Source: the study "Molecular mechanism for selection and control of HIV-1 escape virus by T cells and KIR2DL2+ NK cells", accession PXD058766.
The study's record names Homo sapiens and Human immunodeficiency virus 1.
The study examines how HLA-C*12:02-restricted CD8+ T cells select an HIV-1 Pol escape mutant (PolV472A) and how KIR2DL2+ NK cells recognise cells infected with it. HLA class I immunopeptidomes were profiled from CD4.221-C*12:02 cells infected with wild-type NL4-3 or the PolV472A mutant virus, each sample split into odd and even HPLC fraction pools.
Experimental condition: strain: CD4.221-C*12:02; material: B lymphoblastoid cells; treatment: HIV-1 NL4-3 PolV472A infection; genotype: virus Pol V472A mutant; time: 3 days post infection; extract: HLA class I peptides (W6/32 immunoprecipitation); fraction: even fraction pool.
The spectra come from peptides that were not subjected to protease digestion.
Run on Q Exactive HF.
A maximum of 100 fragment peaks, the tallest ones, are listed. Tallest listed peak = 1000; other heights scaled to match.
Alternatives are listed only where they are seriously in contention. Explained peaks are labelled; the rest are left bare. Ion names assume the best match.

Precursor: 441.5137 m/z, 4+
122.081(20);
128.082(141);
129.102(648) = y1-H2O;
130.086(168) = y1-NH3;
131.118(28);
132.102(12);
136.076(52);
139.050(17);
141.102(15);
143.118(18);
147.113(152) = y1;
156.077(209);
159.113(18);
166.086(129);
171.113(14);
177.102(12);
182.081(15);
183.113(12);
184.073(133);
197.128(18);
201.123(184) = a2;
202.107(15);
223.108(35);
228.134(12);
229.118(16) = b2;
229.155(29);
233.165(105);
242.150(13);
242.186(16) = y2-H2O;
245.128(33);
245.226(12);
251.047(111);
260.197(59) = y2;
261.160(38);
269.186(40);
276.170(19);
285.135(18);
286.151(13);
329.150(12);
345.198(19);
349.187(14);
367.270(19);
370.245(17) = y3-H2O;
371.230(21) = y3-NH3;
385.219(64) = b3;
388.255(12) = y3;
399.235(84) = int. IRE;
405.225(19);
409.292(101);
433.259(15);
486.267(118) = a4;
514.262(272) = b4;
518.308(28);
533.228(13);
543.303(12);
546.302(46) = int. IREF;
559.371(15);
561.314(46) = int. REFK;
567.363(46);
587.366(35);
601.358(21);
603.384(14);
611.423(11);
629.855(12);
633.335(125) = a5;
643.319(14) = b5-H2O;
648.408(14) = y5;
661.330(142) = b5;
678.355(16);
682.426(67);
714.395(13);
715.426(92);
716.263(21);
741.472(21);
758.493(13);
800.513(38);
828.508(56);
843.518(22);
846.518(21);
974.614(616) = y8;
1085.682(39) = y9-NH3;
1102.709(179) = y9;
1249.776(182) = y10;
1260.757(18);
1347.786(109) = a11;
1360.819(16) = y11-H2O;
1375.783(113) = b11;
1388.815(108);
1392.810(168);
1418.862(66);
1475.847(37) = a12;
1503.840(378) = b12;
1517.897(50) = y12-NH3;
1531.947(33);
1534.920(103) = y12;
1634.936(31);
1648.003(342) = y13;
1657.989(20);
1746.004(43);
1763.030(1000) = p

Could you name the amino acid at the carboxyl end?
Lysine, i.e. K.

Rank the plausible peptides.
1. DIREFKGLRFIQLK, near certain

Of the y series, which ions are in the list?
y1, y2, y3, y5, y8, y9, y10, y12 and y13.

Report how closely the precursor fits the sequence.
That is an error of +0.2 ppm, since the calculated m/z is 441.5136.